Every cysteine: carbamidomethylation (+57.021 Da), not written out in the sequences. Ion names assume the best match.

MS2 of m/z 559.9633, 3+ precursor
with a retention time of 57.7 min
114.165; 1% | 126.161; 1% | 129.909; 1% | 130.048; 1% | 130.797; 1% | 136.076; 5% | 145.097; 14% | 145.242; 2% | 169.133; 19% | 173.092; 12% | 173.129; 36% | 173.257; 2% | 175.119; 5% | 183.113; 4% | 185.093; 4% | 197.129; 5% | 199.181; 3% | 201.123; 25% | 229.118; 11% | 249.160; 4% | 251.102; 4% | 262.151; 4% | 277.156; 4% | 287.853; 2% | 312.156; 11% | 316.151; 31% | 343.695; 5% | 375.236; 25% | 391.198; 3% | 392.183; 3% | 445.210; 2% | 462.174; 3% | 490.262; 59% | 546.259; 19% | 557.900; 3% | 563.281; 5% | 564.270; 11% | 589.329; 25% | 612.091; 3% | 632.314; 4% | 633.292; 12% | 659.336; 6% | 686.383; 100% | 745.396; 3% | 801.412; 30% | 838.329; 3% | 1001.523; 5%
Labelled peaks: y1+ +R 175.119 | y2+ +S 262.151 | y3+ +L 375.236 | y4+ +D 490.262 | y5+ +V 589.329 | y6+ +P 686.383 | y6++ 343.695 | y7+ +D 801.412 | y9+ +SI 1001.523 | b2+ +TA 173.092 | b5+ +N[Deamidated]YL 564.270 | b5-H2O+ 546.259 | b6-H2O+ 659.336 | a2+ 145.097 | internal PV-CO 169.133 | internal IS-CO 173.129 | internal IS-H2O 183.113 | internal PV 197.129 | internal IS 201.123 | internal ID 229.118 | internal YL-CO 249.160 | internal YL 277.156 | internal DPV 312.156 | internal SID 316.151 | internal N[Deamidated]YL 392.183 | Imm-Y 136.076
ID: TAN[Deamidated]YLISIDPVDLSR
Confidence: very likely
Chemical formula: C74H120N18O26 | Calculated monoisotopic mass: 1676.8621 Da | Share of listed intensity explained: 88% | Cleavages seen: 10 of 14 | Stretches of unproven order: T1-A2, N3-L5, S7-I8

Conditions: Species: Homo sapiens. Peptides were generated by digestion with trypsin. MS/MS fragmentation: HCD.